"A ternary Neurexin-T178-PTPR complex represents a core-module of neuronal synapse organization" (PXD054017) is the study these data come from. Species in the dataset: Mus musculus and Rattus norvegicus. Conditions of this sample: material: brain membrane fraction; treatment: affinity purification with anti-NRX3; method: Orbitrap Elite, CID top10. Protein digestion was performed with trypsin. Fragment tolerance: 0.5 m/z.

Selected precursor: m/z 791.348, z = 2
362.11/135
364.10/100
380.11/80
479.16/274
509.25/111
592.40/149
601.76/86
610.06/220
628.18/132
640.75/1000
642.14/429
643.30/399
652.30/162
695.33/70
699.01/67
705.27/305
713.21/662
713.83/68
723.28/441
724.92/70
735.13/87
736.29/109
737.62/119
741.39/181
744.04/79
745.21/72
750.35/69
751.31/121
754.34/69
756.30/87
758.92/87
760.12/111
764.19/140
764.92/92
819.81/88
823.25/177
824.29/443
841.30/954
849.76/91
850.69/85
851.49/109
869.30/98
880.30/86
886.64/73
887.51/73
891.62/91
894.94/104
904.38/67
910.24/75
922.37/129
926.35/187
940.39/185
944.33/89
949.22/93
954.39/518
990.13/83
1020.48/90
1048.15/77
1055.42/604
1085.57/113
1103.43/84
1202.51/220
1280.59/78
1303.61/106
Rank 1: DYTFTIQAYDC[Carbamidomethyl]GK
Assignment confidence: 99%
Modified residues: carbamidomethylation on C11 | Calculated mass: 1580.6817 Da | Cleavages seen: 9 of 12 | Order taken from the database: D1-Y2, C11-K13
What each peak is:
362.11/135 <b3-H2O>
364.10/100 <y3>
380.11/80 <b3>
479.16/274 <y4>
509.25/111 <b4-H2O>
592.40/149 <?>
601.76/86 <y10++>
610.06/220 <?>
628.18/132 <b5>
640.75/1000 <?>
642.14/429 <y5>
643.30/399 <?>
652.30/162 <y11++>
695.33/70 <y6-H2O>
699.01/67 <?>
705.27/305 <?>
713.21/662 <y6>
713.83/68 <?>
723.28/441 <b6-H2O>
724.92/70 <y12-H2O++>
735.13/87 <?>
736.29/109 <?>
737.62/119 <?>
741.39/181 <b6>
744.04/79 <?>
745.21/72 <?>
750.35/69 <?>
751.31/121 <?>
754.34/69 <?>
756.30/87 <?>
758.92/87 <?>
760.12/111 <?>
764.19/140 <?>
764.92/92 <?>
819.81/88 <?>
823.25/177 <y7-H2O>
824.29/443 <y7-NH3>
841.30/954 <y7>
849.76/91 <?>
850.69/85 <?>
851.49/109 <?>
869.30/98 <b7>
880.30/86 <?>
886.64/73 <?>
887.51/73 <?>
891.62/91 <?>
894.94/104 <?>
904.38/67 <?>
910.24/75 <?>
922.37/129 <b8-H2O>
926.35/187 <?>
940.39/185 <b8>
944.33/89 <?>
949.22/93 <?>
954.39/518 <y8>
990.13/83 <?>
1020.48/90 <?>
1048.15/77 <?>
1055.42/604 <y9>
1085.57/113 <?>
1103.43/84 <b9>
1202.51/220 <y10>
1280.59/78 <?>
1303.61/106 <y11>